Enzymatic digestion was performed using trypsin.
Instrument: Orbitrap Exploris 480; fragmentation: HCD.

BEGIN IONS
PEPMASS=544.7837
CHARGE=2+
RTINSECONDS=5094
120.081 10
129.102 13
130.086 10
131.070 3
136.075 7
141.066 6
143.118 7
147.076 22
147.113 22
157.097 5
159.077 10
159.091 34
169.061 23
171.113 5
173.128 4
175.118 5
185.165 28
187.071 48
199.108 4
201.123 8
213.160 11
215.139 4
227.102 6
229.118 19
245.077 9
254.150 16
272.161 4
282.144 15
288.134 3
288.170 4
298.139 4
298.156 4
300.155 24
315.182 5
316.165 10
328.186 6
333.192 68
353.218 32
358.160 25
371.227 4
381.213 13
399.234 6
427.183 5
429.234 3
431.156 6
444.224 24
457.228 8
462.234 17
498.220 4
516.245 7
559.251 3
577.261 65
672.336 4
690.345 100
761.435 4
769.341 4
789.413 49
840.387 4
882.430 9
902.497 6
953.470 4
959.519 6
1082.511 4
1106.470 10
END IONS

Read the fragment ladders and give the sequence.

Taking the precursor at m/z 544.7837 with its charge of 2+, we get a neutral mass of 1087.553 Da.

Reading the y ions from the C-terminus, with water plus a proton (19.018) as the start:
y1 147.113: +128.095 = K
y2 333.192: +186.079 = W
y3 462.234: +129.042 = E
y4 577.261: +115.027 = D
y5 690.345: +113.084 = L/I
y6 789.413: +99.068 = V
y7 902.497: +113.084 = L/I
y8 959.519: +57.022 = G
MH+ exceeds the last y ion by 129.04, corresponding to E

b-ion series, N-terminus onward, starting at 1.007 (a proton):
b? 187.071: +186.064 = perhaps W, or A + D, or E + G (order unknown)
b? 300.155: +113.084 = L/I

The match is EGLVIDEWK (calculated mass 1087.555 Da). The ladders do not distinguish L from I.

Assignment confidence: 0.99
Peak labels:
- 129.102: y1-H2O
- 130.086: y1-NH3
- 143.118: internal GL-CO
- 147.113: y1
- 159.077: a2
- 159.091: imm W
- 169.061: b2-H2O
- 171.113: internal GL
- 185.165: internal LV-CO
- 187.071: b2
- 201.123: internal ID-CO
- 213.160: internal LV
- 229.118: internal ID
- 245.077: internal DE
- 272.161: a3
- 282.144: b3-H2O
- 300.155: b3
- 315.182: y2-H2O
- 316.165: y2-NH3
- 328.186: internal VID
- 333.192: y2
- 358.160: internal IDE
- 381.213: b4-H2O
- 431.156: internal DEW
- 444.224: y3-H2O
- 457.228: internal VIDE
- 462.234: y3
- 559.251: y4-H2O
- 577.261: y4
- 672.336: y5-H2O
- 690.345: y5
- 789.413: y6
- 902.497: y7
- 959.519: y8